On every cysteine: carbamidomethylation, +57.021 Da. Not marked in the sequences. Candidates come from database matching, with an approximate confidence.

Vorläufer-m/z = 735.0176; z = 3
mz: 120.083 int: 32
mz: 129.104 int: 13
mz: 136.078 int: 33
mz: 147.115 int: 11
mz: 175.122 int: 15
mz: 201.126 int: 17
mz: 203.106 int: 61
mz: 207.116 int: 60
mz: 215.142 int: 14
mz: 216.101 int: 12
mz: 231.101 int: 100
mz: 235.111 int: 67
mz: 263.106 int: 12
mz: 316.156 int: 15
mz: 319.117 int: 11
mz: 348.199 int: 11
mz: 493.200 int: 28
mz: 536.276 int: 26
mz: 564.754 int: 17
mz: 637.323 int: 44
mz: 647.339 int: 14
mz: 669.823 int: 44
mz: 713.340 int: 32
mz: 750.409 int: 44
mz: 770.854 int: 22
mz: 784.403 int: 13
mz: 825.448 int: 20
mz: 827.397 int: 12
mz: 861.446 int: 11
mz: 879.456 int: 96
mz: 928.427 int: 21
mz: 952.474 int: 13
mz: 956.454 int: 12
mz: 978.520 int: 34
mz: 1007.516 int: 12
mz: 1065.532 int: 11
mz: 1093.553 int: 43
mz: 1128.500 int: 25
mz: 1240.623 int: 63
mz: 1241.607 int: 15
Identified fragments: 175.122 = y(1) | 647.339 = y(6) | 784.403 = y(7) | 956.454 = y(9) | 1128.500 = y(11) | 564.754 = y(11)(2+) | 669.823 = y(13)(2+) | 713.340 = y(14)(2+) | 770.854 = y(15)(2+) | 827.397 = y(16)(2+) | 928.427 = y(18)(2+) | 235.111 = b(2) | 348.199 = b(3) | 207.116 = a(2) | 316.156 = internal-LSD | 136.078 = Y immonium
Candidate sequences:
#1 AYLSDLDSPIGDGDHGVNMAR (prob. 99%)
Modifications: none | Molecular formula: C92H143N27O34S | Calculated mass: 2202.0011 Da | Precursor error: +13.5 ppm | Cleavages seen: 11 of 20 | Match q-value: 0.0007 | Measured neutral mass: 2202.031 Da | Order not shown by the fragments: A1-Y2, S4-D5, P9-I10, G11-D12, G13-D14, G16-A20
Likely interfering peptide: TEFDVELTSAGSSK, charge 2, m/z 735.86; its peaks: 147.115 = y(1) | 231.101 = b(2) | 493.200 = b(4) | 536.276 = y(6) | 637.323 = y(7) | 750.409 = y(8) | 879.456 = y(9) | 978.520 = y(10) | 1093.553 = y(11) | 1240.623 = y(12)

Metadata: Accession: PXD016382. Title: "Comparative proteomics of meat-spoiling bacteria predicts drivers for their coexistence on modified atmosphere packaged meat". Experimental condition: material: bacterial cells; medium: meat simulation medium; time: exponential growth phase. Proteolysis was carried out with trypsin. Run on Q Exactive HF-X, fragmented with HCD.